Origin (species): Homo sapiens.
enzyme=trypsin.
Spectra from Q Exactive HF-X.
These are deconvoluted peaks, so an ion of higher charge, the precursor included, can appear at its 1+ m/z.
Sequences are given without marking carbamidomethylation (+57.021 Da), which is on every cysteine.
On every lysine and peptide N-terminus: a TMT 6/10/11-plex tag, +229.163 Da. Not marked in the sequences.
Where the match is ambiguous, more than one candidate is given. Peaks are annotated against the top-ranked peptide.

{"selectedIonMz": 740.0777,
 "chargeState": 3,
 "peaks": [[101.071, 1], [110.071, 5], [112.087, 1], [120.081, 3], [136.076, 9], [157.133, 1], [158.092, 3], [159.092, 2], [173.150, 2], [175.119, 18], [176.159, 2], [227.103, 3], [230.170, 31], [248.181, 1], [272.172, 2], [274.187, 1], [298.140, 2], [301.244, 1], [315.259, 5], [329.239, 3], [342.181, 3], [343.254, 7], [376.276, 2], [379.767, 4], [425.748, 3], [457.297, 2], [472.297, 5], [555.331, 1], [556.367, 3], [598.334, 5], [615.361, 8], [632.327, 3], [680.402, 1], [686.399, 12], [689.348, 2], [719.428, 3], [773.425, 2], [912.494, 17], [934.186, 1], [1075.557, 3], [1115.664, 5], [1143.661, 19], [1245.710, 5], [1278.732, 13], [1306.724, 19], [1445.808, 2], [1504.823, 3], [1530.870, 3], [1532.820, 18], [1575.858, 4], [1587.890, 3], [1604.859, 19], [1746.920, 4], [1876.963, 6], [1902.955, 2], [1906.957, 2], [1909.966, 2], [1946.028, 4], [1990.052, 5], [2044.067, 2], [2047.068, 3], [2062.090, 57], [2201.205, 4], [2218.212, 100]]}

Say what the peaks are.
112.087	immonium R-NH3
120.081	immonium F
136.076	immonium Y
158.092	y1-NH3
175.119	y1
230.170	whole tag
274.187	y2
298.140	int. PEA
315.259	a1
342.181	int. PPF
343.254	b1
472.297	b2
598.334	y5-NH3
615.361	y5
632.327	b3
686.399	y6
689.348	b4
912.494	y8
1075.557	y9
1115.664	a6
1143.661	b6
1278.732	a7
1306.724	b7
1504.823	a9
1532.820	b9
1746.920	y13
2218.212	precursor

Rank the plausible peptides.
{"IECGPKYPEAPPFVR": "confident"}

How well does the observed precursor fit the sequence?
Calculated m/z: 740.0747; error: +4.1 ppm.

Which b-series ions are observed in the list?
b1, b2, b3, b4, b6, b7 and b9.

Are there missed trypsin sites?
Number missed: 1, directly after K6.